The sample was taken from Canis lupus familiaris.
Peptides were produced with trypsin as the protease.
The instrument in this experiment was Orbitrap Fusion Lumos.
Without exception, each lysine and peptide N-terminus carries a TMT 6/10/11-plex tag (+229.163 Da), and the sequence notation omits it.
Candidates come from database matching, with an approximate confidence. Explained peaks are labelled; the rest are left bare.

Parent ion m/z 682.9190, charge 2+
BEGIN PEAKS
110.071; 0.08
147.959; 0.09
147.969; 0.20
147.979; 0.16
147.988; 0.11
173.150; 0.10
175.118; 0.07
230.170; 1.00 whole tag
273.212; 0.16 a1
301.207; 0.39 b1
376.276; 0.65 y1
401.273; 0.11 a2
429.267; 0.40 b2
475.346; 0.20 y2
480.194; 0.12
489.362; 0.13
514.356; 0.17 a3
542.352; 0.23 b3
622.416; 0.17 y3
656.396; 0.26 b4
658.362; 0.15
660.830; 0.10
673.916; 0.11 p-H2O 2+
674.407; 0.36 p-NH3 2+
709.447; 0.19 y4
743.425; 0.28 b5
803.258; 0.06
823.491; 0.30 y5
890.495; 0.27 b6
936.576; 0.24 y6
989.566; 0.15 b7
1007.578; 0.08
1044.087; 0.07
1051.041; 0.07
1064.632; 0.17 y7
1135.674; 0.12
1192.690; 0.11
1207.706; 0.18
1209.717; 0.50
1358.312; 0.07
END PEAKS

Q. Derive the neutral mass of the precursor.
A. 1363.823 Da, from (m/z − 1.00728) × 2.

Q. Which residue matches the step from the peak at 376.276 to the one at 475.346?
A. Difference 99.070, in line with valine (V) (residue mass 99.068).

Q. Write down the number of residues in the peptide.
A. Peptide length = 8 residues.

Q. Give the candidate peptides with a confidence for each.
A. AQLNSFVK
ID confidence: very strong

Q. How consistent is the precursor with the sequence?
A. Theoretical m/z 682.9187; mass error +0.4 ppm.

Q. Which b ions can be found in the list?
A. b1, b2, b3, b4, b5, b6 and b7.